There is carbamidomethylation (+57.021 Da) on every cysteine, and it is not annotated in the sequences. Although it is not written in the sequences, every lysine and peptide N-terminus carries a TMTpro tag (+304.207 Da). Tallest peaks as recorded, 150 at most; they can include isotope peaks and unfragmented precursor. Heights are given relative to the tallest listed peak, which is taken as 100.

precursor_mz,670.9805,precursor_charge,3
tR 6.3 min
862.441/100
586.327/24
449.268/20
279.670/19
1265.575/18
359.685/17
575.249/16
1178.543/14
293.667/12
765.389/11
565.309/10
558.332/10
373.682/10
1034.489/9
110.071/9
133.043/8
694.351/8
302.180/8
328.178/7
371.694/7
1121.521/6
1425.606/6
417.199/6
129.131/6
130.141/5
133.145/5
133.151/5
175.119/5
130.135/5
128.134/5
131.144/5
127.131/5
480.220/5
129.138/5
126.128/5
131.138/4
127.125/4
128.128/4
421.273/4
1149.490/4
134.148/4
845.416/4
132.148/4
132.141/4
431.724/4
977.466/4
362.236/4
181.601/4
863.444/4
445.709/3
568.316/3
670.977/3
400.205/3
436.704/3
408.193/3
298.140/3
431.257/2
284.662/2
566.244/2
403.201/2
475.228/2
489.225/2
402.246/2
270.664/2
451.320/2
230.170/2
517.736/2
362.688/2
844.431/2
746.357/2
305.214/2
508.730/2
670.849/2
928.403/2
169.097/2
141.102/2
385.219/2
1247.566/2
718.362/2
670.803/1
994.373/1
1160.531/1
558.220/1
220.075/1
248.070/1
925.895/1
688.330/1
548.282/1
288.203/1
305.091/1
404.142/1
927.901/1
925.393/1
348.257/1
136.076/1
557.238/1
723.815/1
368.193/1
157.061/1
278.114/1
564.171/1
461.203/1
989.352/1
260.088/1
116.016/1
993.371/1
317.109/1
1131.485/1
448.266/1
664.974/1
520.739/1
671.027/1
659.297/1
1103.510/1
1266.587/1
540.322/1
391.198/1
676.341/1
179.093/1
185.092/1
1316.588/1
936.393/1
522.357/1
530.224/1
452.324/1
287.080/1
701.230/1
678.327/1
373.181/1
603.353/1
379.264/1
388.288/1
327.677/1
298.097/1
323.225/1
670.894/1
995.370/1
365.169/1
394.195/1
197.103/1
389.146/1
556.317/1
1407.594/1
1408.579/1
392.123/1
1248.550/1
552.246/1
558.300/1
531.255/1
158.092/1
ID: GSHCSGSGDPAEYNLR [almost certain]
Chemical formula: C76[13C]7H128N24[15N]2O30S
Monoisotopic mass: 2009.9186 Da
Precursor mass error: +0.5 ppm
Intensity explained: 80%
Cleavages seen: 15 of 15
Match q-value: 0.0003
Measured neutral mass: 2009.920 Da
Order taken from the database: none
Peaks accounted for:
m/z 110.071: immonium H
m/z 126.128: reporter
m/z 127.125: reporter
m/z 127.131: reporter
m/z 128.128: reporter
m/z 128.134: reporter
m/z 129.131: reporter
m/z 129.138: reporter
m/z 130.135: reporter
m/z 130.141: reporter
m/z 131.138: reporter
m/z 131.144: reporter
m/z 132.141: reporter
m/z 132.148: reporter
m/z 133.043: immonium C(cam)
m/z 133.145: reporter
m/z 133.151: reporter
m/z 134.148: reporter
m/z 136.076: immonium Y
m/z 141.102: int. PA-CO
m/z 158.092: y1-NH3
m/z 169.097: int. PA
m/z 175.119: y1
m/z 220.075: int. CS-CO
m/z 248.070: int. CS
m/z 260.088: int. SGD
m/z 278.114: int. YN
m/z 284.662: b3-H2O++
m/z 287.080: int. CSG-H2O
m/z 288.203: y2
m/z 293.667: b3++
m/z 298.097: int. HC
m/z 298.140: int. PAE
m/z 305.091: int. CSG
m/z 305.214: cleaved tag
m/z 317.109: int. GSGD
m/z 362.236: b1
m/z 373.682: b4++
m/z 385.219: y3-NH3
m/z 391.198: int. YNL
m/z 392.123: int. CSGS
m/z 402.246: y3
m/z 408.193: b5-H2O++
m/z 417.199: b5++
m/z 421.273: a2
m/z 431.257: b2-H2O
m/z 431.724: y7++
m/z 436.704: b6-H2O++
m/z 445.709: b6++
m/z 449.268: b2
m/z 461.203: int. PAEY
m/z 480.220: b7-H2O++
m/z 489.225: b7++
m/z 508.730: b8-H2O++
m/z 517.736: b8++
m/z 548.282: y4-NH3
m/z 558.332: a3
m/z 565.309: y4
m/z 566.244: b9-H2O++
m/z 568.316: b3-H2O
m/z 575.249: b9++
m/z 586.327: b3
m/z 659.297: b11++
m/z 664.974: precursor-H2O+++
m/z 670.977: precursor+++
m/z 676.341: y5-H2O
m/z 688.330: int. PAEYNL
m/z 694.351: y5
m/z 718.362: a4
m/z 723.815: b12++
m/z 746.357: b4
m/z 765.389: y6
m/z 844.431: y7-H2O
m/z 845.416: y7-NH3
m/z 862.441: y7
m/z 863.444: y7 M+1
m/z 977.466: y8
m/z 1034.489: y9
m/z 1103.510: y10-H2O
m/z 1121.521: y10
m/z 1131.485: b9-H2O
m/z 1149.490: b9
m/z 1160.531: y11-H2O
m/z 1178.543: y11
m/z 1247.566: y12-H2O
m/z 1248.550: y12-NH3
m/z 1265.575: y12
m/z 1266.587: y12 M+1
m/z 1407.594: y13-H2O
m/z 1408.579: y13-NH3
m/z 1425.606: y13

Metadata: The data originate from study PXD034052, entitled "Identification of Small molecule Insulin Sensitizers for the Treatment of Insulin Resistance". Origin (species): Mus musculus. The sample: multiplex: pooled TMTpro-16plex channels of mixed experimental conditions. Peptides were generated by digestion with trypsin. Tandem mass spectra were obtained on Orbitrap Eclipse by means of HCD fragmentation.